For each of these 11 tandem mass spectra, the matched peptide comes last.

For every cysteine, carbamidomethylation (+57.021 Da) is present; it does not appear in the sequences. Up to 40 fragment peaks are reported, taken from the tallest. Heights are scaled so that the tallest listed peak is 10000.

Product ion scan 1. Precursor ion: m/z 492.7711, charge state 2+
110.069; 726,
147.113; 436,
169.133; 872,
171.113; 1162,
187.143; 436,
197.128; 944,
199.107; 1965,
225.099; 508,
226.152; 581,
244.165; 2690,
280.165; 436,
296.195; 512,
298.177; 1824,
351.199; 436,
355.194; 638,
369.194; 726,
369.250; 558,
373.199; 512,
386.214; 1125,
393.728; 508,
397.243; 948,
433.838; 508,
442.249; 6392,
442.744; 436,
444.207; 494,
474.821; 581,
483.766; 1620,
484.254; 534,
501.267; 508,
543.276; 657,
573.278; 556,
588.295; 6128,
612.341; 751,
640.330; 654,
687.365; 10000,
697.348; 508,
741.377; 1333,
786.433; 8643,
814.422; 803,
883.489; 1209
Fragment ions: 147.113 -> y1, 169.133 -> internal PV-CO, 171.113 -> a2, 197.128 -> internal PV, 199.107 -> b2, 244.165 -> y2, 280.165 -> b3-H2O, 296.195 -> internal PVV, 298.177 -> b3, 355.194 -> y3-H2O, 369.250 -> a4, 393.728 -> y7++, 397.243 -> b4, 442.249 -> y8++, 444.207 -> internal VSQE, 483.766 -> parent-H2O++, 484.254 -> parent-NH3++, 501.267 -> y4, 588.295 -> y5, 612.341 -> b6, 640.330 -> internal PVVSQE, 687.365 -> y6, 741.377 -> b7, 786.433 -> y7, 883.489 -> y8
Suggested sequence: TPVVSQEPK
Match probability: 99%
Could also be: none
Mods: none
Molecular formula: C43H73N11O15
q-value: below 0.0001
Protein's organism: Sus scrofa

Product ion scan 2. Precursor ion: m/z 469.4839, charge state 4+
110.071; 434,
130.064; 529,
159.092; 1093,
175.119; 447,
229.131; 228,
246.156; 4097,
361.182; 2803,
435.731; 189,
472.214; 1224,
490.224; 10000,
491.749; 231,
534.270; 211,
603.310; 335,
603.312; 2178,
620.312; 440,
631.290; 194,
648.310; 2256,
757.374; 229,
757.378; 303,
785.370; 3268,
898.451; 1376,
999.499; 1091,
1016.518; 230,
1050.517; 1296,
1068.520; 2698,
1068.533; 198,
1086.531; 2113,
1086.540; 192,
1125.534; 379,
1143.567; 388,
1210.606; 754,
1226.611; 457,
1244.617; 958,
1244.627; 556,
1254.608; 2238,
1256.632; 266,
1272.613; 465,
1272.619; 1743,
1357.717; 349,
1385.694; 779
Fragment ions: 110.071 -> immonium H, 159.092 -> immonium W, 175.119 -> y1, 229.131 -> y2-NH3, 246.156 -> y2, 361.182 -> y3, 472.214 -> y4-H2O, 490.224 -> y4, 534.270 -> b4, 603.310 -> y5, 620.312 -> a5, 631.290 -> b5-NH3, 648.310 -> b5, 757.374 -> a6, 785.370 -> b6, 898.451 -> b7, 999.499 -> b8, 1068.520 -> b9-H2O, 1086.531 -> b9, 1244.617 -> a10, 1254.608 -> b10-H2O, 1272.613 -> b10, 1385.694 -> b11
Suggested sequence: RETFNHLTSWLEDAR
Match probability: 99%
Could also be: none
Mods: none
Molecular formula: C82H123N25O26
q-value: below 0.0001
Protein's organism: Sus scrofa

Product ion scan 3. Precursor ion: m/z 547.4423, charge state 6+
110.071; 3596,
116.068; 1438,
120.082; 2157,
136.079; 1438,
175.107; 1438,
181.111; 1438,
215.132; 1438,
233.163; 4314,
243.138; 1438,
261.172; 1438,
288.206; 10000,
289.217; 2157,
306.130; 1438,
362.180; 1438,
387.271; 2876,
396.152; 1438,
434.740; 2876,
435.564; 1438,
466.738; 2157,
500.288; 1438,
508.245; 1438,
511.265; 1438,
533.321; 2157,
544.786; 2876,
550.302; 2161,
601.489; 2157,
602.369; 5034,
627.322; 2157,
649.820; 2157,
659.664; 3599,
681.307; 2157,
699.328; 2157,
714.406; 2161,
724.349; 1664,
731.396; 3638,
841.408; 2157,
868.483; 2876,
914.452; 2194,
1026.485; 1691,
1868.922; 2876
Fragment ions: 110.071 -> immonium H, 120.082 -> immonium F, 233.163 -> a2, 243.138 -> internal LE, 288.206 -> y2, 387.271 -> y3, 396.152 -> internal EHE, 434.740 -> y7++, 466.738 -> b7++, 511.265 -> b12+++, 602.369 -> y5, 649.820 -> y11++, 659.664 -> y17+++, 731.396 -> y6, 868.483 -> y7, 1868.922 -> b15
Suggested sequence: FLEERKEELEEVAHELAETEHENTVLR
Match probability: 90%
Could also be: none
Mods: none
Molecular formula: C141H223N39O51
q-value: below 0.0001

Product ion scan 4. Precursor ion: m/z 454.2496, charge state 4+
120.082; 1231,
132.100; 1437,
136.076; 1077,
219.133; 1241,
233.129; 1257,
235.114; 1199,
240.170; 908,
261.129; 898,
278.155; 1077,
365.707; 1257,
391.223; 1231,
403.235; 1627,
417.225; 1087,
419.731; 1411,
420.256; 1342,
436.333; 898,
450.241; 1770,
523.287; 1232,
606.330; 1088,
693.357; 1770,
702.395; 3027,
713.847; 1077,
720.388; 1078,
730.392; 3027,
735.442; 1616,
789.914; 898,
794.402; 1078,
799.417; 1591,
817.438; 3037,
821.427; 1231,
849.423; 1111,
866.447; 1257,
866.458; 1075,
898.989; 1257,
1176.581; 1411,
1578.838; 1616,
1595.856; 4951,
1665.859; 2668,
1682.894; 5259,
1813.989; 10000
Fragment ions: 132.100 -> y1, 136.076 -> immonium Y, 219.133 -> y2, 240.170 -> b2-NH3, 391.223 -> internal PHR, 403.235 -> b3-NH3, 420.256 -> b3, 789.914 -> b12-NH3++, 849.423 -> b6-NH3, 866.458 -> b6, 1578.838 -> b12-NH3, 1595.856 -> b12, 1665.859 -> b13-NH3, 1682.894 -> b13
Suggested sequence: KKYPYWPHRPIESL
Match probability: 90%
Could also be: none
Mods: none
Molecular formula: C88H128N22O20
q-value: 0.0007

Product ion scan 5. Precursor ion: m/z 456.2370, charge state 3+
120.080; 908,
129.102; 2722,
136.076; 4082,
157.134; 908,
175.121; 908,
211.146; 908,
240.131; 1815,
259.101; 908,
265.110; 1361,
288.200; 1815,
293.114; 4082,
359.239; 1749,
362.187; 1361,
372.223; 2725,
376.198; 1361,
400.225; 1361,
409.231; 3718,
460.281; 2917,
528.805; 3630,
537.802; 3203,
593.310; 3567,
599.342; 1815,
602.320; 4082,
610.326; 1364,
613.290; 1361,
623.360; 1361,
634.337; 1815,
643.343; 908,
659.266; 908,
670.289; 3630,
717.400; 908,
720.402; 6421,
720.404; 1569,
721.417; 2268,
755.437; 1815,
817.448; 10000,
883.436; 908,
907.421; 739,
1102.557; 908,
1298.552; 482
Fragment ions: 136.076 -> immonium Y, 175.121 -> y1, 288.200 -> y2, 293.114 -> b2, 359.239 -> y3, 400.225 -> y7-H2O++, 409.231 -> y7++, 460.281 -> y4, 528.805 -> y9-H2O++, 537.802 -> y9++, 593.310 -> y10-H2O++, 602.320 -> y10++, 623.360 -> y5, 643.343 -> internal PPYTAL, 720.404 -> y6, 817.448 -> y7, 907.421 -> b7
Suggested sequence: YEEKPPYTALR
Match probability: 99%
Could also be: none
Mods: none
Molecular formula: C63H95N15O19
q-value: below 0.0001

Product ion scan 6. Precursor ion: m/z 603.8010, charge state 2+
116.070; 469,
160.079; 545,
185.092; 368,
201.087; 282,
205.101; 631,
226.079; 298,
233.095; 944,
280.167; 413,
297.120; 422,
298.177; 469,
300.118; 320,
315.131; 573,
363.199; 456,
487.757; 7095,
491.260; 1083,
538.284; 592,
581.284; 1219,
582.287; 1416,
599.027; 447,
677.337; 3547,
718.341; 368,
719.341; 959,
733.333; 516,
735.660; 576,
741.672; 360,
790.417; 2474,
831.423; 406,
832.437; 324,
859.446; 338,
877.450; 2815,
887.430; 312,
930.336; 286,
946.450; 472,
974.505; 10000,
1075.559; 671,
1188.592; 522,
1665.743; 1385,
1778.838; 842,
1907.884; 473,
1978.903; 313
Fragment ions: 185.092 -> internal PS, 205.101 -> a2, 233.095 -> b2, 280.167 -> internal PSL-H2O, 298.177 -> internal PSL, 363.199 -> y3, 487.757 -> y8++, 491.260 -> y4, 538.284 -> y9++, 677.337 -> y5, 790.417 -> y6, 859.446 -> y7-H2O, 877.450 -> y7, 974.505 -> y8, 1075.559 -> y9
Suggested sequence: MTPSLWQTSR
Match probability: 99%
Could also be: none
Mods: none
Molecular formula: C52H83N15O16S
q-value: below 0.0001

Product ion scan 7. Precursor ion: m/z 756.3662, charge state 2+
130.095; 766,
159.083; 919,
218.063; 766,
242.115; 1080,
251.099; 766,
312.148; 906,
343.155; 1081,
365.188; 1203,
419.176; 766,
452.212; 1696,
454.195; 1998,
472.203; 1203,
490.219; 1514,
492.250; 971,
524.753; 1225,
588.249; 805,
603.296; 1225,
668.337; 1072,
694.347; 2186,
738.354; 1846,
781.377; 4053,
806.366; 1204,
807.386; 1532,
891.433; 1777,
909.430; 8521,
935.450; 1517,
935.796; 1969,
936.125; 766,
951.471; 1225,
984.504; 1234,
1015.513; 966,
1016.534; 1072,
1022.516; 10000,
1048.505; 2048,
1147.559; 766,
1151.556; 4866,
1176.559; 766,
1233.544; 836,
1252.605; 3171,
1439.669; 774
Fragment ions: 242.115 -> b3-H2O, 343.155 -> b4-H2O, 365.188 -> y3, 419.176 -> internal STTE, 452.212 -> y4, 472.203 -> b5-H2O, 490.219 -> b5, 603.296 -> b6, 668.337 -> y12-H2O++, 694.347 -> y6, 781.377 -> y7, 891.433 -> y8-H2O, 909.430 -> y8, 1022.516 -> y9, 1147.559 -> b11, 1151.556 -> y10, 1252.605 -> y11
Suggested sequence: ASTTEIQSELSSMK
Match probability: 99%
Could also be: none
Mods: none
Molecular formula: C61H106N16O26S
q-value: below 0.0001
Protein's organism: Sus scrofa

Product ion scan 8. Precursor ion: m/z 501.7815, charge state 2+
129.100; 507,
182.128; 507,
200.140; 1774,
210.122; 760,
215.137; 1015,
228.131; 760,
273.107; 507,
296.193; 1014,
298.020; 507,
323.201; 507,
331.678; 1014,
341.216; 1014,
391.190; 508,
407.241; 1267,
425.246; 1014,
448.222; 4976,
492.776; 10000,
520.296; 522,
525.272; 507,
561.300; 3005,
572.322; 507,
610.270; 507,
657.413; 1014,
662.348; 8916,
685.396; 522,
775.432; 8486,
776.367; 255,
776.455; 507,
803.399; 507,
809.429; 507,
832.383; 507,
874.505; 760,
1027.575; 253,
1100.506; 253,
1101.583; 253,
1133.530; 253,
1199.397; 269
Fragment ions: 200.140 -> a2, 210.122 -> b2-H2O, 215.137 -> internal IT, 228.131 -> b2, 331.678 -> y6++, 341.216 -> b3, 391.190 -> y3, 425.246 -> b4-NH3, 448.222 -> y4, 492.776 -> parent-H2O++, 561.300 -> y5, 662.348 -> y6, 775.432 -> y7, 874.505 -> y8
Suggested sequence: QVITLGSER
Match probability: 99%
Could also be: none
Mods: none
Molecular formula: C42H75N13O15
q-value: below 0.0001

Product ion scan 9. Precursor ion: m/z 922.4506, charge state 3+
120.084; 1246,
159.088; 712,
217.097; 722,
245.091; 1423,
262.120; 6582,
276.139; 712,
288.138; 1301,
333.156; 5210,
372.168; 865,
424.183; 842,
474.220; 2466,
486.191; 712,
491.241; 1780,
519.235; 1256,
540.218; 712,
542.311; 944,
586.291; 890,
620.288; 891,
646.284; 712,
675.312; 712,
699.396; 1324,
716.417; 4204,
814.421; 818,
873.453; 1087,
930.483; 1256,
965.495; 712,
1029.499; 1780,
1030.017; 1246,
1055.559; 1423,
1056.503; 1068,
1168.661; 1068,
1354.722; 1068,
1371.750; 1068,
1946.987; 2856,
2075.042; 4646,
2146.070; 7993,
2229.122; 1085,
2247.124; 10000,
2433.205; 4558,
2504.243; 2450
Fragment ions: 120.084 -> immonium F, 245.091 -> b2-NH3, 262.120 -> b2, 288.138 -> internal WT, 333.156 -> b3, 372.168 -> internal NAW, 491.241 -> a4, 519.235 -> b4, 620.288 -> b5, 699.396 -> y6-NH3, 716.417 -> y6, 814.421 -> y7-NH3, 873.453 -> y15++, 930.483 -> y16++, 965.495 -> y17-NH3++, 1029.499 -> y18-NH3++, 1055.559 -> y9-NH3, 1168.661 -> y10-NH3, 1354.722 -> y11-NH3, 1371.750 -> y11, 1946.987 -> y17, 2075.042 -> y18, 2146.070 -> y19, 2229.122 -> y20-H2O, 2247.124 -> y20, 2433.205 -> y21, 2504.243 -> y22
Suggested sequence: FNAWTAQSNSASEWLQIDLGSQRR
Match probability: 90%
Could also be: none
Mods: none
Molecular formula: C120H181N37O39
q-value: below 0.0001

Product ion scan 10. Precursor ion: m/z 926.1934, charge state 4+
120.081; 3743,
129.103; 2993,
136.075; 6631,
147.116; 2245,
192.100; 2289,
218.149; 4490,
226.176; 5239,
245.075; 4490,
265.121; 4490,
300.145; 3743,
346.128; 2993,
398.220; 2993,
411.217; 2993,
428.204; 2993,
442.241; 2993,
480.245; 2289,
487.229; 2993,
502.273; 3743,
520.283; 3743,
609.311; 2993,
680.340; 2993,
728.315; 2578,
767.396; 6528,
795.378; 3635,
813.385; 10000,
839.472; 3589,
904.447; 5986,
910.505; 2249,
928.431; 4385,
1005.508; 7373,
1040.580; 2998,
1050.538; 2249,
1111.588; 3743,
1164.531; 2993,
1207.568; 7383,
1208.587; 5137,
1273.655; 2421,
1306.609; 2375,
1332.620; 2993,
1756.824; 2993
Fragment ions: 120.081 -> immonium F, 129.103 -> y1-H2O, 136.075 -> immonium Y, 192.100 -> b4-NH3++, 218.149 -> y2, 245.075 -> internal ED, 480.245 -> y4, 520.283 -> b11++, 767.396 -> y7, 795.378 -> b9-H2O, 813.385 -> b9, 904.447 -> y8, 928.431 -> y17++, 1005.508 -> y9, 1164.531 -> y21++, 1207.568 -> y11, 1273.655 -> b13, 1306.609 -> y12, 1756.824 -> y16
Suggested sequence: EAAKGPMAGILAYTEDEVVSTDFVSDTHSSIFDAK
Match probability: 90%
Could also be: none
Mods: none
Molecular formula: C162H249N39O58S
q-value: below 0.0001

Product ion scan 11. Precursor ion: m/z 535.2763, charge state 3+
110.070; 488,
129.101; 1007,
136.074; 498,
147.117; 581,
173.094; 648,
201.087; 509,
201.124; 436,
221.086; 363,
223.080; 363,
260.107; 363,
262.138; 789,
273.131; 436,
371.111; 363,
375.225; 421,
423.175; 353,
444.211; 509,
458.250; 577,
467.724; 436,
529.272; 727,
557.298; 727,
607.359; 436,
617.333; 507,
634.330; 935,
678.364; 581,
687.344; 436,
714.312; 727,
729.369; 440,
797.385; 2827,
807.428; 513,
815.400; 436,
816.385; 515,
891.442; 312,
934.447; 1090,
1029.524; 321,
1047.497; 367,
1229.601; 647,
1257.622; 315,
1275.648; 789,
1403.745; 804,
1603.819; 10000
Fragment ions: 110.070 -> immonium H, 129.101 -> y1-H2O, 136.074 -> immonium Y, 173.094 -> a2, 201.087 -> b2, 260.107 -> internal MQ, 262.138 -> y2, 375.225 -> y3, 444.211 -> b4, 467.724 -> y7++, 529.272 -> parent-H2O+++, 557.298 -> b5, 634.330 -> y5, 729.369 -> b12++, 797.385 -> y6, 807.428 -> b7, 934.447 -> y7, 1029.524 -> y8-H2O, 1229.601 -> b10, 1257.622 -> y10-H2O, 1275.648 -> y10, 1403.745 -> y11, 1603.819 -> parent
Suggested sequence: AEKDILHYMQIDK
Match probability: 99%
Could also be: none
Mods: none
Molecular formula: C71H114N18O22S
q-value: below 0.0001
Protein's organism: Sus scrofa

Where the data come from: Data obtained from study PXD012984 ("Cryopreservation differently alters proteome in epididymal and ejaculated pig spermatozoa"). Origin (species): Sus scrofa domesticus. The study compares the proteome of fresh and frozen-thawed boar spermatozoa taken from the cauda epididymis and from the ejaculate of the same boars, which differ in how well they survive freezing. Four sperm sources (fresh and frozen-thawed, epididymal and ejaculated) were quantified by SWATH with three technical replicates each. Recorded for this sample: material: spermatozoa. The protein sample was treated with trypsin for digestion. The mass spectrometer used for acquisition was TripleTOF 5600.